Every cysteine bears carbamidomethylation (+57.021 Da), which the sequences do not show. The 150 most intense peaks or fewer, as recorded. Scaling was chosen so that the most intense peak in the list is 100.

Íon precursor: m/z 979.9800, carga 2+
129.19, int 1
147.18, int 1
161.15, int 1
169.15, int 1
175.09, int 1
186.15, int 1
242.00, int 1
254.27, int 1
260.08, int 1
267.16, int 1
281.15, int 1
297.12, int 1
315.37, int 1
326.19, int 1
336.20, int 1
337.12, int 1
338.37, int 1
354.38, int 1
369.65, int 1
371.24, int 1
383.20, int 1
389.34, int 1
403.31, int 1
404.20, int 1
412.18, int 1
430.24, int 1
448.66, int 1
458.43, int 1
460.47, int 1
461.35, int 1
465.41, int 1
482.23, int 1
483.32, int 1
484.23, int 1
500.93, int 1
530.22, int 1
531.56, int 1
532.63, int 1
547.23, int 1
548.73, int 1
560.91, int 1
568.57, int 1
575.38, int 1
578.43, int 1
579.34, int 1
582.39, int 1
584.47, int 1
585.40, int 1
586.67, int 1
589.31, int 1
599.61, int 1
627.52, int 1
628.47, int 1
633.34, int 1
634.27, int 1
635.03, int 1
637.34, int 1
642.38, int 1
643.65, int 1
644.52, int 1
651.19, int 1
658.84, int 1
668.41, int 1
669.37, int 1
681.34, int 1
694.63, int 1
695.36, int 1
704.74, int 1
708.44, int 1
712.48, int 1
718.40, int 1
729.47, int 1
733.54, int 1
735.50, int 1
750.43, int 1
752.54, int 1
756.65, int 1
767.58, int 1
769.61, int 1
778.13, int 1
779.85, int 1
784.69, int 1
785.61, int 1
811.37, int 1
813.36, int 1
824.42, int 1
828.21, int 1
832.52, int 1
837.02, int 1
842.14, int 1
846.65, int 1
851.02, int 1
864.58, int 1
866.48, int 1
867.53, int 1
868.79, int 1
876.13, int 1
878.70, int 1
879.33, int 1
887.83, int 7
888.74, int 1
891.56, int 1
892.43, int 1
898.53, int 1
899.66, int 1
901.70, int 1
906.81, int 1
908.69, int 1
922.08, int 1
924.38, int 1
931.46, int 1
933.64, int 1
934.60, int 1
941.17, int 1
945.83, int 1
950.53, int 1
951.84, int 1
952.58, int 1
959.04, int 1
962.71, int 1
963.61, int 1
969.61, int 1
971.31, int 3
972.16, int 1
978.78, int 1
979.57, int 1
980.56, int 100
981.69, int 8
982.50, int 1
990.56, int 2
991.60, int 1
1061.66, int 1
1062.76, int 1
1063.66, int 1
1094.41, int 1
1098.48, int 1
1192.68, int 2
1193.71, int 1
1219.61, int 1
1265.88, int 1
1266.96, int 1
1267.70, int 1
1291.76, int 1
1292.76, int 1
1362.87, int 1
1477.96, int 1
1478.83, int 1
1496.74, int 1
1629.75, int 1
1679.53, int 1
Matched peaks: 129.19 is y1-H2O | 147.18 is y1 | 169.15 is b2-NH3 | 186.15 is b2 | 336.20 is b4-H2O | 354.38 is b4 | 389.34 is y3 | 460.47 is y4 | 465.41 is b5-NH3 | 668.41 is b7 | 718.40 is y6 | 767.58 is b8 | 846.65 is y7 | 887.83 is y17++ | 898.53 is b9 | 899.66 is b9 isotope | 933.64 is y8 | 934.60 is y8 isotope | 952.58 is b10-NH3 | 969.61 is b10 | 971.31 is precursor-H2O++ | 990.56 is y9 | 991.60 is y9 isotope | 1061.66 is y10 | 1062.76 is y10 isotope | 1192.68 is y11 | 1193.71 is y11 isotope | 1291.76 is y12 | 1292.76 is y12 isotope
Assignment: GKPAQDAVMAGSQEEAELK
Confidence: firm, 99%
Modified residues: none | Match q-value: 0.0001 | Order not shown by the fragments: G1-K2, P3-A4, Q5-A7, E17-L18

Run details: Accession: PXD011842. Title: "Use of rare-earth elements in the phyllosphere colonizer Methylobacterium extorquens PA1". In terms of species, the sample is from Methylorubrum extorquens PA1. Recorded for this sample: strain: PA1; material: bacterial cells. Peptides were produced with trypsin as the protease. The measurements used Orbitrap Fusion as the mass spectrometer and HCD for fragmentation. The fragment scans are low resolution (about ±0.5 m/z).